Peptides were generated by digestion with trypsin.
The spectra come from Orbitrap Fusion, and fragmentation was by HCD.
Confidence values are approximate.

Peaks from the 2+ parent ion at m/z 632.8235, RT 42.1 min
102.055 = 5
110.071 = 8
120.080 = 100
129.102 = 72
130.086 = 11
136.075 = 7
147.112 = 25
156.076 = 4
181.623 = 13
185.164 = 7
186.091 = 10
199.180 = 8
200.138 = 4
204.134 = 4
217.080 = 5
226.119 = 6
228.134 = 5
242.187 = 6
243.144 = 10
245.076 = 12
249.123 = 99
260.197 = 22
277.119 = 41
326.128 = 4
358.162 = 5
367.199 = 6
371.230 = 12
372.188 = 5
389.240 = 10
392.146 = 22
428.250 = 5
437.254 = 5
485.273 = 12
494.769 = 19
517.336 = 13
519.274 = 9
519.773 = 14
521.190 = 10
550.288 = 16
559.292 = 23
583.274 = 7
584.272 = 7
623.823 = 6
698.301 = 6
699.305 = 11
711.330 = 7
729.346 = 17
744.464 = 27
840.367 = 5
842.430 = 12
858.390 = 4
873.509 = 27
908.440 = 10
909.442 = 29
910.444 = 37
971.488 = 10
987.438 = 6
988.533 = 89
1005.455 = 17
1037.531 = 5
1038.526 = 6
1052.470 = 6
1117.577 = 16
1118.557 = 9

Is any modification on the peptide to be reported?
No.

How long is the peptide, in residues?
The peptide is 10 residues long.

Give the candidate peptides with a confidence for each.
1) FEDEINKELK, 99%

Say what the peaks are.
120.080 [imm. F], 249.123 [a2], 988.533 [y8], 129.102 [y1-H2O], 277.119 [b2], 744.464 [y6], 873.509 [y7], 147.112 [y1], 559.292 [y9^2+], 260.197 [y2], 392.146 [b3], 494.769 [y8^2+], 1005.455 [b8], 1117.577 [y9], 550.288 [y9-H2O^2+], 517.336 [y4], 245.076 [internal ED], 485.273 [internal EINK], 371.230 [y3-H2O], 130.086 [y1-NH3], 243.144 [internal NK], 521.190 [b4], 389.240 [y3], 242.187 [y2-H2O], 987.438 [b8-H2O], 623.823 [parent-H2O^2+], 428.250 [y7-H2O^2+], 372.188 [internal NKE], 437.254 [y7^2+], 358.162 [internal DEI], 228.134 [internal IN], 102.055 [imm. E], 217.080 [internal ED-CO], 200.138 [internal IN-CO]

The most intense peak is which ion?
Peak at m/z 120.080, assigned imm. F: the immonium ion of phenylalanine.

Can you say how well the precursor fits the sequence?
A theoretical m/z of 632.8246 puts the error at -1.8 ppm.

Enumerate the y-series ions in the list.
y1, y2, y3, y4, y6, y7, y8 and y9.

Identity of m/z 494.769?
At m/z 494.769: y8^2+, corresponding to the last 8 residues (DEINKELK), charge 2+.